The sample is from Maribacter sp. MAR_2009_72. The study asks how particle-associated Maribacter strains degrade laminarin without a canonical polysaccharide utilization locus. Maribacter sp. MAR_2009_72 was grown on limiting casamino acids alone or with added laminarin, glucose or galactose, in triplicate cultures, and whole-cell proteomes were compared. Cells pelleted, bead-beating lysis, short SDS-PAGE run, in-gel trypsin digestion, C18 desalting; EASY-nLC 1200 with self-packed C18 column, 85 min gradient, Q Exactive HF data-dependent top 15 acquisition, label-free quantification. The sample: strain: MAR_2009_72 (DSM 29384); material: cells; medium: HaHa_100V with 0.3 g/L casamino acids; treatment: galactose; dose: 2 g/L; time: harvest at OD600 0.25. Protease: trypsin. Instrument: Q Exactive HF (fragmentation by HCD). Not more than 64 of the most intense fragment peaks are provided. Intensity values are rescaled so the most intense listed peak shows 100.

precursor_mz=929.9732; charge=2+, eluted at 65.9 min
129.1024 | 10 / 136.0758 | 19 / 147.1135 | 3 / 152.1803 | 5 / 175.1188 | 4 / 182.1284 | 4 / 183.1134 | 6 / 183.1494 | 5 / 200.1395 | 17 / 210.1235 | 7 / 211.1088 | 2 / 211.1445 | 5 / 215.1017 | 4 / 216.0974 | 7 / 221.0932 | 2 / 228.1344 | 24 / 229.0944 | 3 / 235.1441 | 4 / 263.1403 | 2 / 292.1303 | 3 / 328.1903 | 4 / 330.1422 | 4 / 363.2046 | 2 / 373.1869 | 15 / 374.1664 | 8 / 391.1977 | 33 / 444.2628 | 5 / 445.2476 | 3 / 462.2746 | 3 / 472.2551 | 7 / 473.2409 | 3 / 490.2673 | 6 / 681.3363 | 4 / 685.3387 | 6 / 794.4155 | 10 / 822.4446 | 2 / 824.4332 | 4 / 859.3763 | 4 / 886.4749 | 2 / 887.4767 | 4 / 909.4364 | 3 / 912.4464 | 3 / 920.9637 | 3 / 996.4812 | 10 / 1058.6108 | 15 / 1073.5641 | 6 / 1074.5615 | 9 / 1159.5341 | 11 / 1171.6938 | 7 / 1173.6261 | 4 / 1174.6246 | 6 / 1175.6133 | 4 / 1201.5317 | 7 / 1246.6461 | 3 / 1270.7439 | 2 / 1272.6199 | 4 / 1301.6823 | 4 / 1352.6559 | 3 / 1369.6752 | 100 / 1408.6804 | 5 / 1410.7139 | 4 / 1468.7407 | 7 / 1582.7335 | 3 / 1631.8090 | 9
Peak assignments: 175.1188 = y1 | 681.3363 = y5 | 794.4155 = y6 | 909.4364 = y7 | 996.4812 = y8 | 1159.5341 = y9 | 1272.6199 = y10 | 1369.6752 = y11 | 685.3387 = y11++ | 1468.7407 = y12 | 1631.8090 = y13 | 228.1344 = b2 | 391.1977 = b3 | 490.2673 = b4 | 1352.6559 = y11-NH3 | 210.1235 = b2-H2O | 211.1088 = b2-NH3 | 373.1869 = b3-H2O | 374.1664 = b3-NH3 | 472.2551 = b4-H2O | 473.2409 = b4-NH3 | 200.1395 = a2 | 363.2046 = a3 | 462.2746 = a4 | 920.9637 = prec-H2O++ | 183.1494 = internal-PI-CO | 211.1445 = internal-PI | 235.1441 = internal-VY-CO | 263.1403 = internal-VY | 136.0758 = immonium Y
Best match: QVYVPIYSDIYNQTR, confident, 99%
Molecular formula: C85H127N21O26
Calculated mass: 1857.9261 Da
Bond coverage: 10 of 14
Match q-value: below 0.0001
Observed mass: 1857.932 Da
Residues whose order the peaks leave open: Q1-V2, Y11-T14